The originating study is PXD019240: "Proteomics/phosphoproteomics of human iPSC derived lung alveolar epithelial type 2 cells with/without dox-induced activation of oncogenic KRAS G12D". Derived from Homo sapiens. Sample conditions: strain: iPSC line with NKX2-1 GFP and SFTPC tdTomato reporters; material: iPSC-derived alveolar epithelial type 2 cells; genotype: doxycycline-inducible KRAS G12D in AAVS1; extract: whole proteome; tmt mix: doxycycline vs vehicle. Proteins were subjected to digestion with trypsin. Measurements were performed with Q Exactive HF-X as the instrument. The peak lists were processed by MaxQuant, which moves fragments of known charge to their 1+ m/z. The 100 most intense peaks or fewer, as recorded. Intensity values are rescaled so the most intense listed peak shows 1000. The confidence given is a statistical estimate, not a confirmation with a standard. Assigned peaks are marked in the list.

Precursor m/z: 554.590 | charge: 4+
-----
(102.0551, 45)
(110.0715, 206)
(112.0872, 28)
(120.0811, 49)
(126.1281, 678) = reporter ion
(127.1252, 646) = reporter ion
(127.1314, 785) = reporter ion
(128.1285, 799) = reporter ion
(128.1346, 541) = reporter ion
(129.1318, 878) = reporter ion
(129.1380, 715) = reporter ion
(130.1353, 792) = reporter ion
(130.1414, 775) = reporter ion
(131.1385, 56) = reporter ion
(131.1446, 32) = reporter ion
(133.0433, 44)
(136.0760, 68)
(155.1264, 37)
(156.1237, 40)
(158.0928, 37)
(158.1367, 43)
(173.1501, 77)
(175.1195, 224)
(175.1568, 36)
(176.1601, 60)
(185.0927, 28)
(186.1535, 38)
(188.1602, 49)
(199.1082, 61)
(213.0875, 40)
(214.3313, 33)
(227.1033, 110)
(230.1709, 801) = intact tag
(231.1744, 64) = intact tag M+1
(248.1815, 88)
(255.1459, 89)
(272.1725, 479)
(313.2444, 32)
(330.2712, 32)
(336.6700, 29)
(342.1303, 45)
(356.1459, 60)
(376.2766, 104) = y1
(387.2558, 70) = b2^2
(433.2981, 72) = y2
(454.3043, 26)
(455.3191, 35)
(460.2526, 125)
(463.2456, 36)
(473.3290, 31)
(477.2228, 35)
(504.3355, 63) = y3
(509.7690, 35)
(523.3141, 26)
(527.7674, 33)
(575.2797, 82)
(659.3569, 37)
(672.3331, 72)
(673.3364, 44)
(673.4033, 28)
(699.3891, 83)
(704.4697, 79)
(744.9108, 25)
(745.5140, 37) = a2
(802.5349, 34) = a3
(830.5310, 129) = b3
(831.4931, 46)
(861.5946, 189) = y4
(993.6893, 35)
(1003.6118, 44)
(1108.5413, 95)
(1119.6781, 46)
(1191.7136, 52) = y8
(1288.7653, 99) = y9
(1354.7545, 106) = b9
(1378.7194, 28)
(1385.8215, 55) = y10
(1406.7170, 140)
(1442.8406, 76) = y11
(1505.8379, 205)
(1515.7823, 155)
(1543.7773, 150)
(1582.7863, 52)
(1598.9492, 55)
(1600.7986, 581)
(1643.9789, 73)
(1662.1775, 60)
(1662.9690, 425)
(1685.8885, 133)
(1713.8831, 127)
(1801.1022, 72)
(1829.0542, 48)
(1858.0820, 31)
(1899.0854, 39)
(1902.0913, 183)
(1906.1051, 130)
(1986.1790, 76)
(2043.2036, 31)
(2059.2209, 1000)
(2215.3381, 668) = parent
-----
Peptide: [TMT6plex]-WK[TMT6plex]GPPGSADK[TMT6plex]AGK[TMT6plex] - strong, 90%
Mods: a TMT 6/10/11-plex tag on the N-terminus, a TMT 6/10/11-plex tag on K2, a TMT 6/10/11-plex tag on K10 and a TMT 6/10/11-plex tag on K13
Calculated mass: 2214.3296 Da
Explained intensity: 57%
Protein's organism: Homo sapiens
Neutral mass: 2214.331 Da
Order not fixed by the main ion series: W1-K2, G6-D9